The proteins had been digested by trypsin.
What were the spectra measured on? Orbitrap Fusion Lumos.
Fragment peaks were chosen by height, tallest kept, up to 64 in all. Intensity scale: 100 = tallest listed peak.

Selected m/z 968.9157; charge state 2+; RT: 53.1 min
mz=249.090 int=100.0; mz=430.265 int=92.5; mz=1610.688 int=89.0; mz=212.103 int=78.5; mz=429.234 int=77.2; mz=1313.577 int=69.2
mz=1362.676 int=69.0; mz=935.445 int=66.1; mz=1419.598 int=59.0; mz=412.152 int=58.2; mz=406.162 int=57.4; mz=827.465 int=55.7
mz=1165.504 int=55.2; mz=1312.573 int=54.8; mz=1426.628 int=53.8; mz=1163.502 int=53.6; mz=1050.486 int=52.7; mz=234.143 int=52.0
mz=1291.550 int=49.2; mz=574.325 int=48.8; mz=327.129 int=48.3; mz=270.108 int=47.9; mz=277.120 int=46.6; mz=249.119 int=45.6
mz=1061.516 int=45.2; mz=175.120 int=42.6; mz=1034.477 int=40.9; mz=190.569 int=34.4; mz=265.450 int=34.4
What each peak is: 175.120 [y1], 935.445 [y7], 1050.486 [y8], 1165.504 [y9], 1312.573 [y10], 1426.628 [y11], 1610.688 [y13], 212.103 [b3], 327.129 [b4], 270.108 [int. PGD], 1313.577 [y10 isotope]
Best candidate: GPGDPSNFDDYEEEPLR
Certainty: 99%
Modified residues: none
Chemical formula: C83H117N21O33
Calculated monoisotopic mass: 1935.8123 Da
Precursor mass error: +2.4 ppm
Backbone bonds with an ion: 8 of 16
Precursor neutral mass: 1935.817 Da
Order taken from the database: G1-G3, P5-S6, Y11-L16